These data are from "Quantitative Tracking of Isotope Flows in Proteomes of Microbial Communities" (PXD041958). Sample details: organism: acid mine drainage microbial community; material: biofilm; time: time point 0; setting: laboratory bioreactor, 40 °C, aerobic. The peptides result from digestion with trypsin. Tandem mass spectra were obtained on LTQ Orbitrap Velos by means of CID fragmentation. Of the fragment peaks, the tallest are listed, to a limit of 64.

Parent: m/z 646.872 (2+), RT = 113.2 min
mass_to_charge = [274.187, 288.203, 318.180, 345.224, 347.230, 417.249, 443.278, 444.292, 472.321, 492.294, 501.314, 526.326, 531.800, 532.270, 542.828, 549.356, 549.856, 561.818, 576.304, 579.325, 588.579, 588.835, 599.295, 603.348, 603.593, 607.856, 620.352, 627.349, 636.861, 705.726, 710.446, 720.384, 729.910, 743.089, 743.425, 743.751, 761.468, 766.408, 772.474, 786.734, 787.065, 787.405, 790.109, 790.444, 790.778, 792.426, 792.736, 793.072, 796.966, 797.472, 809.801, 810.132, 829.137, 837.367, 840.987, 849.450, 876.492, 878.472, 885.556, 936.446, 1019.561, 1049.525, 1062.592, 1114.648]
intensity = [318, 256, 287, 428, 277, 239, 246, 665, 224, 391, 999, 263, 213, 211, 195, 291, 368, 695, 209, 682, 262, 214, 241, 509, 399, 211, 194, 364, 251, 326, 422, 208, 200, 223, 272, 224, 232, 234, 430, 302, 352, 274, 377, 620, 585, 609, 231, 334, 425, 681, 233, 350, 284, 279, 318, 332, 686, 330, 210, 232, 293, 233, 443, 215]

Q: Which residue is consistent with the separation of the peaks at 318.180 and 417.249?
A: Peak-to-peak difference 99.069; matches valine (V), residue mass 99.068.

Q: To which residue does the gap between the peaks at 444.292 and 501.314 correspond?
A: The step is 57.022; glycine (G) has residue mass 57.021 and matches it.

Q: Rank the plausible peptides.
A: GIFVN(+0.98)IFGGIVR - high, 99%

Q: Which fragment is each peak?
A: 274.187 is y2 +VR; 444.292 is y4 +GI; 501.314 is y5 +G; 761.468 is y7 +IF; 876.492 is y8 +N(+0.98); 561.818 is y10 2+ +FV; 318.180 is b3 +GIF; 417.249 is b4 +V; 532.270 is b5 +N(+0.98); 792.426 is b7 +IF; 849.450 is b8 +G; 1019.561 is b10 +GI; 627.349 is b6-H2O

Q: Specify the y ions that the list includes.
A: y2, y4, y5, y7, y8 and y10.

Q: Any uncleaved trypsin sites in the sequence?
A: No, none.

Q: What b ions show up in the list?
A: b3, b4, b5, b7, b8 and b10.